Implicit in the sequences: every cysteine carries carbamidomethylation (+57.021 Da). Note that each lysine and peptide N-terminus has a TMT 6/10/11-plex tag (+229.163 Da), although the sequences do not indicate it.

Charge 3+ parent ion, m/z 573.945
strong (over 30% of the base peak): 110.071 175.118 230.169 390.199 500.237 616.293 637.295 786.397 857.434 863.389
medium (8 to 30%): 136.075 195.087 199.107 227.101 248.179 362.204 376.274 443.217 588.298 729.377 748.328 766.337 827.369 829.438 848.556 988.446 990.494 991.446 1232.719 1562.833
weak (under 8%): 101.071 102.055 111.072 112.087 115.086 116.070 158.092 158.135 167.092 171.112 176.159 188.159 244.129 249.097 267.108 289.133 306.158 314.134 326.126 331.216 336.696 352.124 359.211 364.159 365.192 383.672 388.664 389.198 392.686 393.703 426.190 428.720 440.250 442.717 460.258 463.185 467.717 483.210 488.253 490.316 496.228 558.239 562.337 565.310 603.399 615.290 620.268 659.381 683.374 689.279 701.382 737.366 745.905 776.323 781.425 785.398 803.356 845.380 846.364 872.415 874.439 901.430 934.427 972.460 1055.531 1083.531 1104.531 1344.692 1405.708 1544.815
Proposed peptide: CPELGAPEHGHMR
Reliability: near certain, 99%
Modifications: only the fixed ones | Formula: C69[13C]4H115N22[15N]O21S2 | Calculated monoisotopic mass: 1718.8184 Da | Cleavages seen: 11 of 12
Matched peaks:
- immonium E, 102.055
- immonium H, 110.071
- immonium R-NH3, 112.087
- y1-NH3, 158.092
- int HG-CO, 167.092
- int LG, 171.112
- y1, 175.118
- int HG, 195.087
- int PE-CO, 199.107
- int PE, 227.101
- whole tag, 230.169
- int EH-H2O, 249.097
- int EH, 267.108
- y2-NH3, 289.133
- y2, 306.158
- int GHM, 326.126
- a1, 362.204
- int PEH, 364.159
- y6^2, 383.672
- b1, 390.199
- y3-NH3, 426.190
- y3, 443.217
- int HGHM, 463.185
- y8^2, 467.717
- y4-NH3, 483.210
- y9^2, 496.228
- y4, 500.237
- int PEHGH, 558.239
- a3, 588.298
- b3, 616.293
- y5-NH3, 620.268
- y5, 637.295
- int PEHGHM, 689.279
- a4, 701.382
- b4, 729.377
- y6-H2O, 748.328
- y6, 766.337
- b5, 786.397
- a6, 829.438
- y7-H2O, 845.380
- y7-NH3, 846.364
- b6, 857.434
- y7, 863.389
- y8, 934.427
- y9, 991.446
- a8, 1055.531
- b8, 1083.531
- y10, 1104.531

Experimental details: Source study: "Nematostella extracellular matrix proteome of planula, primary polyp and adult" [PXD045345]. Material from Nematostella vectensis was analysed. Recorded for this sample: material: decellularized mesoglea (extracellular matrix). The enzyme used for digestion was trypsin. Spectra were acquired on Q Exactive.